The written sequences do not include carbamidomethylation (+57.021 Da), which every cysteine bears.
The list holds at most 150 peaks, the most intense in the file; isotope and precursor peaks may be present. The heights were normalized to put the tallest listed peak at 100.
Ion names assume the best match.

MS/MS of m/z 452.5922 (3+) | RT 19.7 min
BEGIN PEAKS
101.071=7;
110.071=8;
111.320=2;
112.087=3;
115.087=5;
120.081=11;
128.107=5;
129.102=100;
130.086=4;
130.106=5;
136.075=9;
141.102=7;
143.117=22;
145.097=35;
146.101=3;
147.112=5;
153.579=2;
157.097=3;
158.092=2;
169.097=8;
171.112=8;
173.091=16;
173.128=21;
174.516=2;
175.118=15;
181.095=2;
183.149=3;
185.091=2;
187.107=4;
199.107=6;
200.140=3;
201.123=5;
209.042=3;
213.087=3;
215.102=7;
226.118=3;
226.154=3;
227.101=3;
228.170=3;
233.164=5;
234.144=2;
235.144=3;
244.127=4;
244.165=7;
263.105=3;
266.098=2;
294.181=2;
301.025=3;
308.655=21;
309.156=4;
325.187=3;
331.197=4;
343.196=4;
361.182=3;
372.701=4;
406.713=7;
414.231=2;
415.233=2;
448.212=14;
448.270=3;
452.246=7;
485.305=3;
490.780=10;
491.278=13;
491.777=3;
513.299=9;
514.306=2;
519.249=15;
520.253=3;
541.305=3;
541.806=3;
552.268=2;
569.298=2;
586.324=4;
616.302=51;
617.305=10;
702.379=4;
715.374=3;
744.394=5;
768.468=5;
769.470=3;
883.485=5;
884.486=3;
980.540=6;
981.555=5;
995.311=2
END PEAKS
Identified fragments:
y1 +R: 175.118
y3 +GE: 361.182
y3^2: 181.095
y4 +S: 448.212
y5 +A: 519.249
y6 +P: 616.302
y6^2: 308.655
y7 +K: 744.394
y7^2: 372.701
b2 +GL: 171.112
b4 +KD: 414.231
b5 +V: 513.299
y1-NH3: 158.092
b3-H2O^2: 141.102
b4-NH3^2: 199.107
a2: 143.117
a5: 485.305
internal KDV: 343.196
Imm-R-NH3: 112.087
y6^2 isotope: 309.156
b5 isotope: 514.306
y5 isotope: 520.253
y6 isotope: 617.305
Possible sequences:
#1 GLKDVVKPASGER [confident, 99%]
PTMs: none; Elemental formula: C58H102N18O19; Precursor mass error: -1.5 ppm; Explained intensity: 34%; Protein: Pyridoxamine 5'-phosphate oxidase N-terminal domain-containing protein (NITMOv2_1496, A0A0K2GBG9); Location: 2-14

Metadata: Derived from Nitrospira moscoviensis. The sample: run type: fraction series; strain: M-1; genome: NZ_CP011801.1; material: cells; medium: NOB mineral salts medium with nitrite; setting: membrane bioreactor, steady state; extract: soluble protein fraction, high pH reversed-phase fractionated; fraction: high pH fraction 3. enzyme=trypsin. The data come from Q Exactive.